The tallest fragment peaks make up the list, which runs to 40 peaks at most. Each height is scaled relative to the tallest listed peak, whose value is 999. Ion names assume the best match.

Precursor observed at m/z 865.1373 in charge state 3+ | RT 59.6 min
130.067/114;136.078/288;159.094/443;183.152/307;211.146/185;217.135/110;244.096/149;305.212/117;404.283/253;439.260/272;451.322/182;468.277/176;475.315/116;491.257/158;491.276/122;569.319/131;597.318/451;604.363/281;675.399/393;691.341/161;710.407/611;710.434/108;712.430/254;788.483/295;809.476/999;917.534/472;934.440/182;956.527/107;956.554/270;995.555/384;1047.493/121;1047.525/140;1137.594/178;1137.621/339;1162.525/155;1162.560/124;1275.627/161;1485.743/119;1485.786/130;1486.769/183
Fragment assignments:
809.476 → b4
710.407 → b3
597.318 → b2
159.094 → W immonium
995.555 → b5
183.152 → int IP-CO
136.078 → Y immonium
211.146 → int IP
934.440 → y8
468.277 → b1
691.341 → y6
1275.627 → y11
491.257 → y4
1162.525 → y10
244.096 → int NE
569.319 → a2
1047.493 → y9
1485.743 → y13
305.212 → intact tag
Peptide candidates:
#1 (+304.21)-YELVWIPILDLNEAESTQR [near certain]
Modified residues: an iTRAQ 8-plex tag on the N-terminus | Elemental formula: C111[13C]7H185N28[15N]O36 | Precursor error: +6.1 ppm | Backbone bonds with an ion: 12 of 18 | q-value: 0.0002 | Protein: Protein SIEVE ELEMENT OCCLUSION B (Ahy_A06g029900, A0A445CUI0) | Position in protein: 391-409 | Species: Arachis hypogaea | Residues whose order the peaks leave open: P7-I8, N12-E13, A14-E15, S16-R19

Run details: The sample material stems from Arachis hypogaea. Conditions of this sample: run type: fraction series; material: shell; extract: high-pH reversed-phase peptide fraction; itraq channels: mixed treatment conditions. The proteins had been digested by trypsin. The data come from TripleTOF 5600.